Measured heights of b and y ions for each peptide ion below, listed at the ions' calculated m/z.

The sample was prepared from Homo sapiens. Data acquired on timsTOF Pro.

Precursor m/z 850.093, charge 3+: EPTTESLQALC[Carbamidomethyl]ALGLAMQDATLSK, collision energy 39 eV
448.277 : 57 (y_4)
519.314 : 100 (y_5)
539.284 : 73 (y_10(2+))
567.795 : 88 (y_11(2+))
624.337 : 49 (y_12(2+))
758.357 : 54 (b_7)
762.399 : 49 (y_7)
886.415 : 82 (b_8)
893.440 : 36 (y_8)
952.503 : 36 (y_18(2+))
957.452 : 32 (b_9)
964.477 : 57 (y_9)
1070.536 : 18 (b_10)
1077.561 : 69 (y_10)
1134.582 : 23 (y_11)
1414.688 : 50 (b_13)

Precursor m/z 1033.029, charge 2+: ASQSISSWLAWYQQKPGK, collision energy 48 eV
301.187 : 67 (y_3)
374.167 : 87 (b_4)
429.282 : 62 (y_4)
487.251 : 60 (b_5)
557.341 : 70 (y_5)
685.399 : 60 (y_6)
847.394 : 40 (b_8)
848.462 : 38 (y_7)
960.479 : 17 (b_9)
1034.542 : 100 (y_8)
1105.579 : 97 (y_9)
1218.663 : 62 (y_10)
1578.806 : 49 (y_13)

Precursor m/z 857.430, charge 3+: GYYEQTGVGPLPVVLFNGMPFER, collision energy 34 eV
384.155 : 77 (b_3)
548.283 : 53 (y_4)
555.774 : 76 (y_9(2+))
641.257 : 61 (b_5)
679.323 : 45 (y_5)
703.368 : 97 (y_12(2+))
736.345 : 62 (y_6)
742.304 : 58 (b_6)
799.326 : 36 (b_7)
850.388 : 64 (y_7)
898.394 : 48 (b_8)
955.416 : 72 (b_9)
997.456 : 98 (y_8)
1110.540 : 48 (y_9)
1165.552 : 16 (b_11)
1361.674 : 100 (b_13)
1405.730 : 57 (y_12)
1573.826 : 32 (b_15)

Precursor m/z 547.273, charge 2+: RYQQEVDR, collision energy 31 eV
320.172 : 87 (b_2)
389.214 : 42 (y_3)
448.230 : 77 (b_3)
518.257 : 46 (y_4)
646.315 : 87 (y_5)
705.331 : 82 (b_5)
774.374 : 100 (y_6)
804.400 : 77 (b_6)
919.427 : 32 (b_7)
937.437 : 61 (y_7)

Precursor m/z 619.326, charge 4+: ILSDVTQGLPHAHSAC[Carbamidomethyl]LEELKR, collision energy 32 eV
416.298 : 53 (y_3)
429.234 : 96 (b_4)
621.817 : 65 (y_10(2+))
764.399 : 56 (b_15(2+))
774.391 : 90 (y_13(2+))
830.933 : 65 (y_14(2+))
947.498 : 100 (y_7)
973.997 : 58 (y_17(2+))
1018.535 : 46 (y_8)
1023.531 : 75 (y_18(2+))
1313.663 : 28 (y_11)

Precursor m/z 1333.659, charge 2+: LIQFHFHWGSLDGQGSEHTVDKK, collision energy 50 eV
727.410 : 58 (y_6)
923.489 : 29 (b_7)
1109.568 : 58 (b_8)
1166.589 : 70 (b_9)
1300.613 : 100 (y_12)
1557.750 : 45 (y_15)

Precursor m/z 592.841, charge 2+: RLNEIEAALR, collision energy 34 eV
430.277 : 49 (y_4)
513.278 : 100 (b_4)
559.320 : 48 (y_5)
626.362 : 28 (b_5)
672.404 : 48 (y_6)
755.405 : 30 (b_6)
801.446 : 45 (y_7)
826.442 : 24 (b_7)
897.479 : 29 (b_8)
915.489 : 32 (y_8)
1010.563 : 20 (b_9)
1028.573 : 30 (y_9)

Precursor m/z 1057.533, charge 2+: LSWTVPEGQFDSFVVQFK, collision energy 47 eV
387.203 : 100 (b_3)
488.250 : 40 (b_4)
521.308 : 68 (y_4)
587.319 : 68 (b_5)
1527.748 : 33 (y_13)
1626.816 : 48 (y_14)

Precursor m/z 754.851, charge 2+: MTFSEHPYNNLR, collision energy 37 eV
402.246 : 25 (y_3)
467.196 : 52 (b_4)
516.289 : 54 (y_4)
596.238 : 47 (b_5)
679.352 : 72 (y_5)
733.297 : 100 (b_6)
776.405 : 96 (y_6)
913.464 : 80 (y_7)
1042.506 : 38 (y_8)
1129.538 : 79 (y_9)
1276.607 : 29 (y_10)

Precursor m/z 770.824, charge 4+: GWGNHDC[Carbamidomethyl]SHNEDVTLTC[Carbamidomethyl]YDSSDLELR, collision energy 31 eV
417.246 : 71 (y_3)
467.727 : 89 (y_8(2+))
530.330 : 51 (y_4)
629.274 : 81 (y_10(2+))
645.357 : 60 (y_5)
705.250 : 96 (b_12(2+))
732.389 : 39 (y_6)
754.784 : 63 (b_13(2+))
805.308 : 66 (b_14(2+))
819.421 : 62 (y_7)
912.374 : 54 (b_16(2+))
934.448 : 39 (y_8)
992.389 : 38 (b_17(2+))
1051.380 : 32 (b_9)
1097.511 : 36 (y_9)
1131.434 : 100 (b_19(2+))
1275.980 : 53 (b_22(2+))

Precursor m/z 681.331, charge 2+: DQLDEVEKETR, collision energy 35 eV
357.177 : 81 (b_3)
405.209 : 80 (y_3)
472.204 : 77 (b_4)
533.304 : 64 (y_4)
662.347 : 78 (y_5)
761.415 : 42 (y_6)
890.458 : 100 (y_7)
1005.485 : 29 (y_8)
1118.569 : 44 (y_9)

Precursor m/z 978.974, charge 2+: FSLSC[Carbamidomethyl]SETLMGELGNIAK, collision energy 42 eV
348.192 : 57 (b_3)
435.224 : 68 (b_4)
502.298 : 52 (y_5)
615.382 : 88 (y_6)
682.286 : 99 (b_6)
801.446 : 46 (y_8)
811.329 : 98 (b_7)
932.487 : 44 (y_9)
1025.461 : 100 (b_9)
1045.571 : 51 (y_10)
1156.501 : 66 (b_10)
1362.693 : 50 (y_13)
1609.756 : 70 (y_15)